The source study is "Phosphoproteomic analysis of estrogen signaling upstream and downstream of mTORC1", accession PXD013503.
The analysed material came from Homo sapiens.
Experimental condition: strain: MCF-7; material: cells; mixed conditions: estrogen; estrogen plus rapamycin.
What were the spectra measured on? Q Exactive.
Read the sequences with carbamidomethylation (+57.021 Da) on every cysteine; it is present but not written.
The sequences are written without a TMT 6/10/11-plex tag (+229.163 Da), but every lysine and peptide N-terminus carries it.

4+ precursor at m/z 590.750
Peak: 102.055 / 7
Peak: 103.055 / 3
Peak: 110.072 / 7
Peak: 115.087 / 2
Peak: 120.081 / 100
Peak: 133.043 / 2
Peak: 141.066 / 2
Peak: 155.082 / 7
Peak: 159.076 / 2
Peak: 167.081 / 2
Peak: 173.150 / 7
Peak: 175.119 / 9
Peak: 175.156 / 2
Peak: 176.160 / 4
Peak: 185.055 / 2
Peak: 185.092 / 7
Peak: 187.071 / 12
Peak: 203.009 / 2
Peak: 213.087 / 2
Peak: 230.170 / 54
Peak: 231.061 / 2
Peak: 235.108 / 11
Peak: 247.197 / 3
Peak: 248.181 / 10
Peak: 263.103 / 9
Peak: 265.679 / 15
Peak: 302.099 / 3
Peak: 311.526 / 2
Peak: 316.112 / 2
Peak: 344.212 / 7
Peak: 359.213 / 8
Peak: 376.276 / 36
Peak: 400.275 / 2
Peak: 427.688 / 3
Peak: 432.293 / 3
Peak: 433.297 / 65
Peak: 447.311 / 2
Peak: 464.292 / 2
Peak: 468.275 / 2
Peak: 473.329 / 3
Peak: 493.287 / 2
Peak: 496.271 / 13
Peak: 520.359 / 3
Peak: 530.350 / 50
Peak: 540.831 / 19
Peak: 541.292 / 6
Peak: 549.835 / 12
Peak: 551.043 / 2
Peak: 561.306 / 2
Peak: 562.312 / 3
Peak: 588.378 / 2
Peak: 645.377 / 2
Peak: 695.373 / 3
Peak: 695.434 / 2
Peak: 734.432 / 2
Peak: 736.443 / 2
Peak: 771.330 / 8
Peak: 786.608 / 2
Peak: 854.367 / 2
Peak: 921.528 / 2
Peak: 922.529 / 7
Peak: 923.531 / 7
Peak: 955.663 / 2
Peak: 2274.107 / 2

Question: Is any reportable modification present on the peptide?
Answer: Yes. To report: phosphorylation on T5.

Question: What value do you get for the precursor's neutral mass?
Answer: 2358.971 Da, calculated as (m/z − 1.00728) × 4.

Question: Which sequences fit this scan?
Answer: EHCDT(ph)EGEADDFDPGK
Reliability: very high

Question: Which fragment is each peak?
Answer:
376.276: y1 +K
433.297: y2 +G
530.350: y3 +P
265.679: y3^2
645.377: y4 +D
359.213: b1 +E
496.271: b2 +H
771.330: b4 +CD
854.367: b5-H3PO4
427.688: b5-H3PO4^2
468.275: a2
155.082: internal PG
159.076: internal EG-CO
185.092: internal DP-CO
187.071: internal EG
213.087: internal DP
231.061: internal DD
235.108: internal DF-CO
263.103: internal DF
302.099: internal ADD
316.112: internal EGE
102.055: imm(E)
110.072: imm(H)
120.081: imm(F)
133.043: imm(C(cam))
230.170: cleaved tag

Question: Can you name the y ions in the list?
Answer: y1, y2, y3 and y4.

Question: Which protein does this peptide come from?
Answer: Bromodomain-containing protein 9 (BRD9, Q9H8M2), residues 99 to 114.